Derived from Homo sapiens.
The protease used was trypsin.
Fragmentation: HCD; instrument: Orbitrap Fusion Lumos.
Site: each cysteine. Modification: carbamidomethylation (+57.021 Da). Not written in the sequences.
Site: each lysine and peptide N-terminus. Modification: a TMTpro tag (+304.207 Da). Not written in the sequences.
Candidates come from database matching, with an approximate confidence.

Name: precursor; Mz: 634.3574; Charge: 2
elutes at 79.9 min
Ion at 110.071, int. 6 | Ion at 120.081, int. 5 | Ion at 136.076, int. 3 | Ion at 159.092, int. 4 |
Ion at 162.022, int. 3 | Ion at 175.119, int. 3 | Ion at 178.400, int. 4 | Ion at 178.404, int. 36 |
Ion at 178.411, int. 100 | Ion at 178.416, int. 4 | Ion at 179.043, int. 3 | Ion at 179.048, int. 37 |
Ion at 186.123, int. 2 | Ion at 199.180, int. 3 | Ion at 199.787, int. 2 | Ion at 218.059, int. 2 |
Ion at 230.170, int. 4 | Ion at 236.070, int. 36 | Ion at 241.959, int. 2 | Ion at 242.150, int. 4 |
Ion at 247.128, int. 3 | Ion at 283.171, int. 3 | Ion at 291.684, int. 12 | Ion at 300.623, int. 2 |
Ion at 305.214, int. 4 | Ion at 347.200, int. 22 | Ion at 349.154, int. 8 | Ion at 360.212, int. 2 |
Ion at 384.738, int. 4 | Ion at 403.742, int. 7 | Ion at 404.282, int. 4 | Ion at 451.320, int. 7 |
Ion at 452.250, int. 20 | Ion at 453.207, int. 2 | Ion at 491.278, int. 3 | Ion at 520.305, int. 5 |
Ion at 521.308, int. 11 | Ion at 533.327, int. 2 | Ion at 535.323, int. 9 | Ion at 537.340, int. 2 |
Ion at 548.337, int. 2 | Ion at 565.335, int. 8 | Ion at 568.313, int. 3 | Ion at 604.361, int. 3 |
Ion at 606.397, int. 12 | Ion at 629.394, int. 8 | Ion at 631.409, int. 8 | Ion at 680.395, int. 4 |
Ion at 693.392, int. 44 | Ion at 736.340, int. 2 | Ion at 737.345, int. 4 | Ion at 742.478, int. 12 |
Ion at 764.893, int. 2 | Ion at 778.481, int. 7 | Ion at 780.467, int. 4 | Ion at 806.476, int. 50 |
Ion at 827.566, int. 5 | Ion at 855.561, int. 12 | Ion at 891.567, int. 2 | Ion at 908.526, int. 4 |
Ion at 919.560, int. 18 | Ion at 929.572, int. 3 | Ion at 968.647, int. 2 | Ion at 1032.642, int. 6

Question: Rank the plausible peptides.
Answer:
- M[Oxidation]LQLILGC (99%)

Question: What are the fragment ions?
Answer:
179.048 y1
218.059 y2-H2O
236.070 y2
305.214 whole tag
349.154 y3
452.250 b1
537.340 a2
565.335 b2
629.394 b3-CH4SO
693.392 b3
742.478 b4-CH4SO
778.481 a4
806.476 b4
855.561 b5-CH4SO
891.567 a5
919.560 b5
968.647 b6-CH4SO
1032.642 b6

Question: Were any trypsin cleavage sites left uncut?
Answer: Count: 0.

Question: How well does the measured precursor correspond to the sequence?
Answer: The calculated value is m/z 634.3573, and the resulting error is +0.2 ppm.

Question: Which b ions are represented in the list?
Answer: b1, b2, b3, b4, b5 and b6.